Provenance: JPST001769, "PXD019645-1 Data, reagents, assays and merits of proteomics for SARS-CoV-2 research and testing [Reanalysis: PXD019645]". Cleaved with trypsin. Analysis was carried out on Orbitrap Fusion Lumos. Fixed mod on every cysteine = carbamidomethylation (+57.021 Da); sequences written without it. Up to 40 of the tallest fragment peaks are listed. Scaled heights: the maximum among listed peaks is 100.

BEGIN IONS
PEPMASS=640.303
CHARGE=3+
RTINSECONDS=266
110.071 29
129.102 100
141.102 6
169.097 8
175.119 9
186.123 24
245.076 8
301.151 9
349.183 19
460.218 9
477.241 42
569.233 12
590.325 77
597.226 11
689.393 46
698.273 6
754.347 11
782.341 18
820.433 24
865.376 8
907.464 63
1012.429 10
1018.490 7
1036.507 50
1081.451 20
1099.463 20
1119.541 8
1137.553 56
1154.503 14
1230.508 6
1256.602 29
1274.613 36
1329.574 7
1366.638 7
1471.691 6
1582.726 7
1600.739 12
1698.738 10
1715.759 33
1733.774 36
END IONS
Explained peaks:
175.119: y1
349.183: y3
477.241: y4
590.325: y5
689.393: y6
820.433: y7
907.464: y8
1036.507: y9
1137.553: y10
1274.613: y11
1733.774: y15
186.123: b2
301.151: b3
782.341: b7
1012.429: b9
1099.463: b10
1230.508: b11
1329.574: b12
460.218: y4-NH3
1018.490: y9-H2O
1119.541: y10-H2O
1256.602: y11-H2O
1471.691: y13-H2O
1600.739: y14-H2O
1715.759: y15-H2O
169.097: b2-NH3
865.376: b8-H2O
1081.451: b10-H2O
754.347: a7
245.076: internal DE
110.071: imm H
Putative IDs:
* GKDESQHTESMVLQSSR (near certain, 99%)
Chemical formula: C76H127N25O31S
Theoretical neutral mass: 1917.8851 Da
Bond coverage: 12 of 16
Neutral mass: 1917.887 Da
Residues whose order the peaks leave open: G1-K2, E4-Q6